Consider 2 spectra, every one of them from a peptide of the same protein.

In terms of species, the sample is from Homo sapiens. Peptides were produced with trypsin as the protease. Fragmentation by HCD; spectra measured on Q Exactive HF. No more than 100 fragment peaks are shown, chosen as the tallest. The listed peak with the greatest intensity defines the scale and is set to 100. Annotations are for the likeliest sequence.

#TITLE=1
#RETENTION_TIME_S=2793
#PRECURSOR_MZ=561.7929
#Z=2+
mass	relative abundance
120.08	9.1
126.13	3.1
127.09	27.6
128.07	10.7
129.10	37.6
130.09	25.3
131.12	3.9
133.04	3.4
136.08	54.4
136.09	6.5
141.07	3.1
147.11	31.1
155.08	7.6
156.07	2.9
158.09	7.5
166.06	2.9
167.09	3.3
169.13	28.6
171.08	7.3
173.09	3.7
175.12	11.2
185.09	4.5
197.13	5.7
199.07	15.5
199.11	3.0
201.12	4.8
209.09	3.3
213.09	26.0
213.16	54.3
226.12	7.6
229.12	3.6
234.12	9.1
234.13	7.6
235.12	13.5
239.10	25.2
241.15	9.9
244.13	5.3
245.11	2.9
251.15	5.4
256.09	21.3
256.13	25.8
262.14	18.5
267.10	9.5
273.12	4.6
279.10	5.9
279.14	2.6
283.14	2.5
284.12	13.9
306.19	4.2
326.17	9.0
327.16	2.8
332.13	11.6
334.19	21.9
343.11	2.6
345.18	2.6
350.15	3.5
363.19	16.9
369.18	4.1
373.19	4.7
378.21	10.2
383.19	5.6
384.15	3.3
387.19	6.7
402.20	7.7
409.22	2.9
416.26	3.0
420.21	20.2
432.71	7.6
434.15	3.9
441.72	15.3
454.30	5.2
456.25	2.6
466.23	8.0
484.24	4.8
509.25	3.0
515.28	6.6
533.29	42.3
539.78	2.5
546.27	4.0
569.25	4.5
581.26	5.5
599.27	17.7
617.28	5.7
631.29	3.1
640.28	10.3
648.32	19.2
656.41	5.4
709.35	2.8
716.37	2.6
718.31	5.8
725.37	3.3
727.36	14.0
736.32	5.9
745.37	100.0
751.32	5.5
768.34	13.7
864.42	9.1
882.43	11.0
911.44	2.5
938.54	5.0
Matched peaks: 147.11 is y1, 262.14 is y2, 363.19 is y3, 420.21 is y4, 533.29 is y5, 648.32 is y6, 745.37 is y7, 373.19 is y7++, 882.43 is y8, 441.72 is y8++, 128.07 is b1, 241.15 is b2, 378.21 is b3, 129.10 is y1-H2O, 130.09 is y1-NH3, 244.13 is y2-H2O, 245.11 is y2-NH3, 345.18 is y3-H2O, 402.20 is y4-H2O, 515.28 is y5-H2O, 631.29 is y6-NH3, 727.36 is y7-H2O, 864.42 is y8-H2O, 432.71 is y8-H2O++, 213.16 is a2, 185.09 is int PD-CO, 201.12 is int DL-CO, 213.09 is int PD, 229.12 is int DL, 235.12 is int HP, 251.15 is int LH, 326.17 is int PDL, 350.15 is int HPD, 383.19 is int PDLG, 387.19 is int DLGT, 484.24 is int PDLGT, 599.27 is int PDLGTD
Candidate peptides:
  (+26.02)-TLHPDLGTDK (90%)

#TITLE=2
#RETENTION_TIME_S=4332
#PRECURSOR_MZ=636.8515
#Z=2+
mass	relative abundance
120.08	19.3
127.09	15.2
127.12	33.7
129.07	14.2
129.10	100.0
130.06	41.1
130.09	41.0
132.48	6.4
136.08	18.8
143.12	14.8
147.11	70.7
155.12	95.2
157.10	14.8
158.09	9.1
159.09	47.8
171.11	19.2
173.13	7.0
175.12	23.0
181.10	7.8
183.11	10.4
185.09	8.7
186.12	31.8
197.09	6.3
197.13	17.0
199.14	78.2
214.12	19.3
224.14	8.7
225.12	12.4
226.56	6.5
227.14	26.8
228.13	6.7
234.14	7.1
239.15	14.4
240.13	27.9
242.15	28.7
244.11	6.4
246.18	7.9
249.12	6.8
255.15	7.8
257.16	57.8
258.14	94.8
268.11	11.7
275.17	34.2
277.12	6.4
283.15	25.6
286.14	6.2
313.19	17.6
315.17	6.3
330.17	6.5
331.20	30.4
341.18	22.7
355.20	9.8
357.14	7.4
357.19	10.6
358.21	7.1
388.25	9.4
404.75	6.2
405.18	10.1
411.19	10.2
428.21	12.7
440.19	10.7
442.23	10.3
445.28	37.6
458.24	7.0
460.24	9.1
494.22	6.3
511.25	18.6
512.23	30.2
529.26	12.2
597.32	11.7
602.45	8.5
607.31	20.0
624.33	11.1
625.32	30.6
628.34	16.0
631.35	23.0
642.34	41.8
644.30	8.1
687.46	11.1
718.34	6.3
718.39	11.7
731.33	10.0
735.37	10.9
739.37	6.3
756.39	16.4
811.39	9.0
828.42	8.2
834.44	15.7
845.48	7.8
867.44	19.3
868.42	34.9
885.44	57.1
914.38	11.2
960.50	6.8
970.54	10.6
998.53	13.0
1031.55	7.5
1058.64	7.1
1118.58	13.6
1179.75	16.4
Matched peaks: 147.11 is y1, 275.17 is y2, 388.25 is y3, 445.28 is y4, 631.35 is y5, 845.48 is y7, 1031.55 is y9, 1118.58 is y10, 155.12 is b1, 242.15 is b2, 313.19 is b3, 428.21 is b4, 529.26 is b5, 642.34 is b6, 828.42 is b7, 885.44 is b8, 998.53 is b9, 129.10 is y1-H2O, 130.09 is y1-NH3, 257.16 is y2-H2O, 258.14 is y2-NH3, 224.14 is b2-H2O, 225.12 is b2-NH3, 411.19 is b4-NH3, 511.25 is b5-H2O, 512.23 is b5-NH3, 624.33 is b6-H2O, 625.32 is b6-NH3, 811.39 is b7-NH3, 867.44 is b8-H2O, 868.42 is b8-NH3, 127.12 is a1, 970.54 is a9, 628.34 is prec-NH3++, 143.12 is int GI-CO, 171.11 is int GI, 244.11 is int WG, 330.17 is int DTL, 357.19 is int LWG, 458.24 is int TLWG, 159.09 is imm. W
Candidate peptides:
  (+26.02)-KSADTLWGIQK (90%)

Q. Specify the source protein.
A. L-lactate dehydrogenase A chain (LDHA, P00338).

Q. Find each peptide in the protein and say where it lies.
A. TLHPDLGTDK (213-222), KSADTLWGIQK (318-328).

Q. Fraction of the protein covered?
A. The covered part amounts to 21 of 332 residues (6%).